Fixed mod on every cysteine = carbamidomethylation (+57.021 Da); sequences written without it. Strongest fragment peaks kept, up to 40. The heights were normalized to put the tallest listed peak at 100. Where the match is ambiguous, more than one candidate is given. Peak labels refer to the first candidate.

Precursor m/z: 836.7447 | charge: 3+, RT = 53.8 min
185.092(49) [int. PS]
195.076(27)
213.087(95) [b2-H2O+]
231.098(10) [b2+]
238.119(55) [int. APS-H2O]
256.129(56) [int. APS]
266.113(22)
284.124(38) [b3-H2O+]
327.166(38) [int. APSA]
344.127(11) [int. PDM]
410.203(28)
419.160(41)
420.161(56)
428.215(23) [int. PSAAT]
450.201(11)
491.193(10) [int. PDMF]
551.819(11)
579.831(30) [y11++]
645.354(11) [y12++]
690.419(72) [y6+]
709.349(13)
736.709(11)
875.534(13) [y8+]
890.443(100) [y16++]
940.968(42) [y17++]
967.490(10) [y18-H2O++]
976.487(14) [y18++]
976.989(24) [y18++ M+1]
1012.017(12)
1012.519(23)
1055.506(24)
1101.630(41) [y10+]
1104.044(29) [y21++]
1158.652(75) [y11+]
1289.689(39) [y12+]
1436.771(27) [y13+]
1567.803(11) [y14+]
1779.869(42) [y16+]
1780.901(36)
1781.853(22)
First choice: ETAPSAATPDMFMGPEGKPLSFVK
Assignment confidence: 0.99
Modifications: none
Molecular formula: C112H174N26O35S2
Monoisotopic mass: 2507.2076 Da
Mass error: +1.8 ppm
Intensity explained: 74%
Bonds covered: 12 of 23
Protein match: Glutathione hydrolase proenzyme (CCNA_00565, A0A0H3C5S0)
Observed mass: 2507.212 Da
Residues whose order the peaks leave open: E1-T2, P4-A6, P9-D10, P15-E16, G17-K18, P19-K24

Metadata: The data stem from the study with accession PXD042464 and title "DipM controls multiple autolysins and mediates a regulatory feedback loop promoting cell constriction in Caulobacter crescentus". Organism: Caulobacter vibrioides. The sample: strain: NA1000 derivative; material: cells; extract: anti-FLAG co-immunoprecipitation after formaldehyde crosslinking. Proteins were cut into peptides with trypsin. The instrument in this experiment was Q Exactive Plus; ions were fragmented by HCD.